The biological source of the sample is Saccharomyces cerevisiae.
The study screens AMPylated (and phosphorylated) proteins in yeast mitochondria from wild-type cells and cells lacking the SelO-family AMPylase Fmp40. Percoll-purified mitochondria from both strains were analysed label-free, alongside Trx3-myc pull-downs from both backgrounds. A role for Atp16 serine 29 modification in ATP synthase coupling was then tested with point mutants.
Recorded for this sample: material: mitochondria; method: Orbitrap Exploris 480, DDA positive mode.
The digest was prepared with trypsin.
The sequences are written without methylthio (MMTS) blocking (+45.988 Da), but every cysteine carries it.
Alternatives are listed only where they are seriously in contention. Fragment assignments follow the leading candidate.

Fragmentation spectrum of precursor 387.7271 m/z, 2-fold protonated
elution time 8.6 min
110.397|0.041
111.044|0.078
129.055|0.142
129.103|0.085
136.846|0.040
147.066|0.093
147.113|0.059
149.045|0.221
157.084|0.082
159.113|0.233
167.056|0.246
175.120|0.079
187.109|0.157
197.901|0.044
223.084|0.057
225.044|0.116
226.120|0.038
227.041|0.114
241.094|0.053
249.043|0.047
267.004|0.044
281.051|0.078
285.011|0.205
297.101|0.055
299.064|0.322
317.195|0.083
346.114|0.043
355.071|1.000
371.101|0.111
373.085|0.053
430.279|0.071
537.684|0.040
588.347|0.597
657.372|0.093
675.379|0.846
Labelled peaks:
y1 +R 175.120
y3 +AA 317.195
y4 +L 430.279
y6 +GT 588.347
y7 +S 675.379
b2 +VS 187.109
y7-H2O 657.372
b3-H2O 226.120
a2 159.113
Rank 1: VSGTLAAR, confident, 99%
Formula: C32H59N11O11; Monoisotopic mass: 773.4396 Da; Share of listed intensity explained: 39%; Cleavages seen: 5 of 7; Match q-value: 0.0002; From protein: Acetolactate synthase small subunit, mitochondrial (ILV6, P25605); Residues the ladder does not order: G3-T4